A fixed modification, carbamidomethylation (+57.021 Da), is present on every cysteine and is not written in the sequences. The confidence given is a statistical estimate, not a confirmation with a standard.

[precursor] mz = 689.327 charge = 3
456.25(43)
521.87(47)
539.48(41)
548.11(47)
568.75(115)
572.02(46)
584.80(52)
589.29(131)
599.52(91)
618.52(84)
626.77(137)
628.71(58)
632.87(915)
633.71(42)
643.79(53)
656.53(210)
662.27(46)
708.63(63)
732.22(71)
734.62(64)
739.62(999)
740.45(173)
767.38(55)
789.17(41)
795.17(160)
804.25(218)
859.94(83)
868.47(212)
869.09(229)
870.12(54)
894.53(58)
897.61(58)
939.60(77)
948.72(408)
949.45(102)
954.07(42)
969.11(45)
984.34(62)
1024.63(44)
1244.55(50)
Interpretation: VACEEPPFIEN[-17.0265]GAANLHSK
Assignment confidence: 0.25
Also possible: VACEEPPFIENGAAN[-17.0265]LHSK - 0.10; other - 0.65
Neutral mass: 2064.959 Da
Annotation for the first candidate:
456.25(43) <none>
521.87(47) <none>
539.48(41) <none>
548.11(47) <none>
568.75(115) <y(11)++>
572.02(46) <none>
584.80(52) <none>
589.29(131) <b(5)+>
599.52(91) <none>
618.52(84) <none>
626.77(137) <none>
628.71(58) <none>
632.87(915) <y(17)+++>
633.71(42) <none>
643.79(53) <none>
656.53(210) <y(18)+++>
662.27(46) <none>
708.63(63) <none>
732.22(71) <none>
734.62(64) <none>
739.62(999) <y(14)++>
740.45(173) <none>
767.38(55) <none>
789.17(41) <none>
795.17(160) <y(15)-H2O++>
804.25(218) <y(15)++>
859.94(83) <none>
868.47(212) <y(16)++>
869.09(229) <none>
870.12(54) <none>
894.53(58) <y(9)+>
897.61(58) <none>
939.60(77) <y(17)-H2O++>
948.72(408) <y(17)++>
949.45(102) <none>
954.07(42) <none>
969.11(45) <none>
984.34(62) <y(18)++>
1024.63(44) <none>
1244.55(50) <none>

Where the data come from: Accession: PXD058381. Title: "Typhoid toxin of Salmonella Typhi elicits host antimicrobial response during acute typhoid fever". Taxonomy: Homo sapiens. Sample details: material: blood plasma, immunodepleted of 14 abundant proteins. The protease here was trypsin. MS2 spectra: CID, acquired on LTQ Orbitrap Elite. Low-resolution MS/MS; allow 0.5 m/z on fragment masses.